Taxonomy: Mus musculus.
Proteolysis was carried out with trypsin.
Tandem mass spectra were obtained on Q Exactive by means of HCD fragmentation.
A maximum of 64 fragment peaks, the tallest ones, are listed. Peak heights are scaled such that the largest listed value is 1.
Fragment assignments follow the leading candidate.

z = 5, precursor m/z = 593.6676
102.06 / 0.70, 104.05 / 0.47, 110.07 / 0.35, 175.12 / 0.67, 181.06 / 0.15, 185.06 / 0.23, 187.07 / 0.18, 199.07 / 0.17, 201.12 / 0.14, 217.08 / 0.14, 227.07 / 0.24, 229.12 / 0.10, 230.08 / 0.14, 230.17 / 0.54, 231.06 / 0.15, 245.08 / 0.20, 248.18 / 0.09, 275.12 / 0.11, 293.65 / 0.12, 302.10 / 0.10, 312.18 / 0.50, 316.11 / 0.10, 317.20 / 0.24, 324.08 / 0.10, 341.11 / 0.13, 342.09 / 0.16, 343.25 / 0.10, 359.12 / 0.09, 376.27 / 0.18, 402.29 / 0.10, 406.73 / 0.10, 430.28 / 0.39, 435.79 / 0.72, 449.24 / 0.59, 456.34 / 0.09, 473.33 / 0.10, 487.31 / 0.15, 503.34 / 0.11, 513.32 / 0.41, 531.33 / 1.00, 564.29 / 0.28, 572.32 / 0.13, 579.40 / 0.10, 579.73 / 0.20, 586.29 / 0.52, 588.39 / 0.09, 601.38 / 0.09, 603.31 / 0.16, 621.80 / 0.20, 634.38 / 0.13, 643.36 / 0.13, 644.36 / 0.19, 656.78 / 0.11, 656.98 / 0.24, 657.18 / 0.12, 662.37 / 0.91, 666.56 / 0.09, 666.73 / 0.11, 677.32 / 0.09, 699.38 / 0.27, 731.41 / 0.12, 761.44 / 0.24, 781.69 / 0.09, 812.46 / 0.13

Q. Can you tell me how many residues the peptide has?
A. Number of residues: 23.

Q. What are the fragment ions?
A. {"y1+": 175.12, "y2+": 312.18, "y3+": 449.24, "y4+": 586.29, "y4++": 293.65, "y5+": 699.38, "y6+": 812.46, "y6++": 406.73, "y9++": 564.29, "y10++": 621.80, "b1+": 317.20, "b2+": 430.28, "b3+": 531.33, "b4+": 662.37, "b5+": 761.44, "y11-H2O++": 677.32, "b3-H2O+": 513.32, "b4-H2O+": 644.36, "a2+": 402.29, "a3+": 503.34, "a4+": 634.38, "int. GE": 187.07, "int. VE-CO": 201.12, "int. ED-CO": 217.08, "int. ED-H2O": 227.07, "int. VE": 229.12, "int. DN": 230.08, "int. DD": 231.06, "int. ED": 245.08, "int. HH": 275.12, "int. EDG": 302.10, "int. GEE": 316.11, "int. EDN-H2O": 341.11, "int. EDN": 359.12, "immonium E": 102.06, "immonium M": 104.05, "immonium H": 110.07, "intact tag": 230.17}

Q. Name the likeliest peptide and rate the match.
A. (+229.16)-SLTMVEDNEDDDEDGEELLHHHR (99%)

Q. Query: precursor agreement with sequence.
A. The calculated m/z is 593.6681, so the error is -0.9 ppm.